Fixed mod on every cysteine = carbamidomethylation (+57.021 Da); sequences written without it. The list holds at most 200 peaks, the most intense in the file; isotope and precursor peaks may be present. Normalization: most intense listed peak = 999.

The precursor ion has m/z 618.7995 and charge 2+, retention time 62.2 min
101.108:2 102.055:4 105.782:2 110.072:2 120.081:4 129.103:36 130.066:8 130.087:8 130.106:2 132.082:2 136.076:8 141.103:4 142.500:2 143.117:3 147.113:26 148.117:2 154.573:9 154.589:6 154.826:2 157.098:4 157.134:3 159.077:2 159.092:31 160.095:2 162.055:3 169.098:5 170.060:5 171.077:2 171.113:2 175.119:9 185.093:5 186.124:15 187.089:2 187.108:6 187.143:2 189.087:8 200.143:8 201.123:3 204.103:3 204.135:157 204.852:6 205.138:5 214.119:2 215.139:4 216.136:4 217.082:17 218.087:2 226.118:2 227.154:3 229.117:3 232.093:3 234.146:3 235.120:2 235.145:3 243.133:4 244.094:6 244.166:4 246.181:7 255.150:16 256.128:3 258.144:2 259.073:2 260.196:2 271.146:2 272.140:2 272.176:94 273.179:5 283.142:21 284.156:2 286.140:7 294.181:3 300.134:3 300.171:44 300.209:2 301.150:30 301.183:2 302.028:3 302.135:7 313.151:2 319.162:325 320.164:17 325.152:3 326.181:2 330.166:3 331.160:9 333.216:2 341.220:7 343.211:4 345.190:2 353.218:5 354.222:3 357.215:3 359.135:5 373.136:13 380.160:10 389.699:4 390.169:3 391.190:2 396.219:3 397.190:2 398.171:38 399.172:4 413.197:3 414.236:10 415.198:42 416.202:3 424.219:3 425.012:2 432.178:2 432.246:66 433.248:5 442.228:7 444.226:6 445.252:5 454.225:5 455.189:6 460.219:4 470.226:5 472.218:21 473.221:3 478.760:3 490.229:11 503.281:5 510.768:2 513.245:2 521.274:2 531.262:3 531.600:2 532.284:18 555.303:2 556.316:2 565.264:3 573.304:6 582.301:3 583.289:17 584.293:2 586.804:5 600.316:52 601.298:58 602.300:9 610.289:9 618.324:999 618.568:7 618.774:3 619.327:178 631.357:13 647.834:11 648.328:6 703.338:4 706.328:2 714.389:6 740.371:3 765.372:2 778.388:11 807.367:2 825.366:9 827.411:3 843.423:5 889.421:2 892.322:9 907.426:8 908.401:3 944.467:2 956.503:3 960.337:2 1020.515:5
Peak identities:
102.055  immonium E
175.119  y1
189.087  a2
217.082  b2
218.087  b2 isotope
330.166  b3
389.699  y7++
445.252  y4
532.284  y5
610.289  parent-NH3++
631.357  y6
714.389  y7-CH4SO
778.388  y7
889.421  y8-H2O
907.426  y8
1020.515  y9
Peptide candidates: {"SELEM(+15.99)VSGNVR": "very likely"}
Chemical formula: C49H85N15O20S
Theoretical neutral mass: 1235.5816 Da
Precursor error: +2.3 ppm
Source protein: Target of Myb1 membrane trafficking protein (TOM1, O60784)
Neutral mass: 1235.584 Da

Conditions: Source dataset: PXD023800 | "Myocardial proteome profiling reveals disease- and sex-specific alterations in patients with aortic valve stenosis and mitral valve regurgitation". Organism(s): Homo sapiens. The sample: run type: pooled QC; method: Q Exactive HF-X, label-free data-dependent acquisition, unfractionated. Protein digestion was performed with trypsin. Fragmentation type: HCD.